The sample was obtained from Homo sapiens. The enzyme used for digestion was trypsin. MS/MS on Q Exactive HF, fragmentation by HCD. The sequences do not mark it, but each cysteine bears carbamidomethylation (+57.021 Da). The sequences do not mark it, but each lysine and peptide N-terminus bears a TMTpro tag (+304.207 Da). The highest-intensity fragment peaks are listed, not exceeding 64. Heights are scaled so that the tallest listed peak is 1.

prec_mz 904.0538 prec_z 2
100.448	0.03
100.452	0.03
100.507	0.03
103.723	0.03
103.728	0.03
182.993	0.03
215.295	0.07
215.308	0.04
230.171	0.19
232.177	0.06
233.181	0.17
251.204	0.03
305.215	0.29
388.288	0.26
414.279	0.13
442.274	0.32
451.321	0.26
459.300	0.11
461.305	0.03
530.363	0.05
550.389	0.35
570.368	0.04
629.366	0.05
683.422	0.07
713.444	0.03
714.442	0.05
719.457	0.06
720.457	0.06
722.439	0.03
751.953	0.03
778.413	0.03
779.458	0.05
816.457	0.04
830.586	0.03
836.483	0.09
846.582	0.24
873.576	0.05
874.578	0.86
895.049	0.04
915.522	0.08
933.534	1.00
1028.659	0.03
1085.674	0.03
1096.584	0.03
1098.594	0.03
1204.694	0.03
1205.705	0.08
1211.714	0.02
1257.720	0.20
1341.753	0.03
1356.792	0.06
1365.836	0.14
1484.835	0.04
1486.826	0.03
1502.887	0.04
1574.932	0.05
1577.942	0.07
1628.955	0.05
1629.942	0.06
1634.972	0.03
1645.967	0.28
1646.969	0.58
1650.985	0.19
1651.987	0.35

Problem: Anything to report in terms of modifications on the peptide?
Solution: No.

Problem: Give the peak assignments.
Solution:
whole tag	305.215
a(1)	414.279
b(1)	442.274
y(1)	451.321
KP internal	530.363
y(2)	550.389
b(7)^2	629.366
y(8)^2	683.422
y(4)	722.439
y(5)	779.458
y(6)	836.483
a(2)	846.582
b(2)	874.578
precursor-18^2	895.049
y(7)-18	915.522
y(7)	933.534
b(4)	1028.659
b(5)	1085.674
b(7)	1257.720
b(8)	1356.792
y(8)	1365.836

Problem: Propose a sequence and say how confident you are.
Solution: HKPGGGDVK
Assignment confidence: almost certain, 99%

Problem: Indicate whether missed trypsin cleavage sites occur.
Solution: Count: 0.